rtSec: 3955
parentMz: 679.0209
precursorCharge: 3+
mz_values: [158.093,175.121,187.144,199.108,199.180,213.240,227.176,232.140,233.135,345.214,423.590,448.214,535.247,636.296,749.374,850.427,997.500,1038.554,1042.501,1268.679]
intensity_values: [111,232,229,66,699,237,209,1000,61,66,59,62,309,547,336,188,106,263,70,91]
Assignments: y1 +R 175.121; y2 +G 232.140; y4 +TD 448.214; y5 +S 535.247; y6 +T 636.296; y7 +L 749.374; y8 +T 850.427; y9 +F 997.500; b2 +IL 227.176; b10 1038.554; y1-17 158.093; b12-18 1268.679; a2 199.180
Top candidate: ILAERPAGTEFTLTSTDGR (almost certain, 99%)
Elemental formula: C87H143N25O31; Calculated mass: 2034.0382 Da; Explained intensity: 84%; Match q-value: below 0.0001

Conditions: Organism of origin: Microbacterium sp. LEw-1055. Protein digestion was performed with trypsin. These spectra were measured on Q Exactive HF.